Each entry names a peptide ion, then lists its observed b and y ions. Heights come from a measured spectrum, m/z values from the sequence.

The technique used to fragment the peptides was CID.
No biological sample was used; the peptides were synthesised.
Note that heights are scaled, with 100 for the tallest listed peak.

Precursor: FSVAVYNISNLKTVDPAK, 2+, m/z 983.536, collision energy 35
315.203 32 y3
334.176 2 b3
405.213 6 b4
430.230 13 y4
493.287 2 y9++
504.282 4 b5
529.298 4 y5
593.346 2 y11++
630.346 28 y6
650.367 3 y12++
667.345 3 b6
668.867 1 b12++
719.390 2 b13++
731.899 16 y13++
758.441 24 y7
768.925 2 b14++
781.388 19 b7
816.951 26 y15++
826.438 2 b15++
866.486 23 y16++
871.525 13 y8
874.965 4 b16++
894.472 10 b8
910.002 8 y17++
910.483 10 b17++
985.568 3 y9
1072.600 72 y10
1095.547 3 b10
1185.684 25 y11
1208.631 19 b11
1299.727 48 y12
1336.726 6 b12
1437.774 6 b13
1462.790 76 y13
1536.842 22 b14
1561.858 18 y14
1632.896 5 y15
1651.869 100 b15
1819.959 2 b17

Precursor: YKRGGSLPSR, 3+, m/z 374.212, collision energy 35
175.119 3 y1
180.106 15 y3++
236.648 1 y4++
262.151 8 y2
281.658 2 b5++
292.166 1 b2
325.174 3 b6++
359.204 100 y3
381.716 12 b7++
415.236 14 y8++
430.243 2 b8++
448.267 3 b3
472.288 5 y4
473.759 3 b9++
479.283 20 y9++
562.310 4 b5
649.342 2 b6
762.426 6 b7

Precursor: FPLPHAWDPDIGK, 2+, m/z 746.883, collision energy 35
245.128 2 b2
317.218 18 y3
358.213 4 b3
519.754 10 y9++
529.298 84 y5
568.280 25 y10++
588.777 4 b10++
592.324 3 b5
624.822 7 y11++
644.325 4 y6
645.319 3 b11++
663.361 7 b6
673.830 8 b12++
830.404 9 y7
849.441 6 b7
901.441 9 y8
964.468 100 b8
1038.500 4 y9
1135.553 35 y10
1176.547 21 b10
1248.637 4 y11
1289.631 11 b11
1346.653 4 b12

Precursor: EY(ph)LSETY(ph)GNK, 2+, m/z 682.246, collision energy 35
261.156 12 y2
318.177 18 y3
373.080 16 b2
396.152 1 y6++
439.668 9 y7++
486.164 15 b3
496.210 7 y8++
561.207 100 y4
573.196 11 b4
617.725 6 y9++
662.255 93 y5
702.238 6 b5
791.297 22 y6
803.286 3 b6
878.329 92 y7
991.413 43 y8
1046.316 3 b7
1103.337 76 b8
1217.380 17 b9
1234.443 3 y9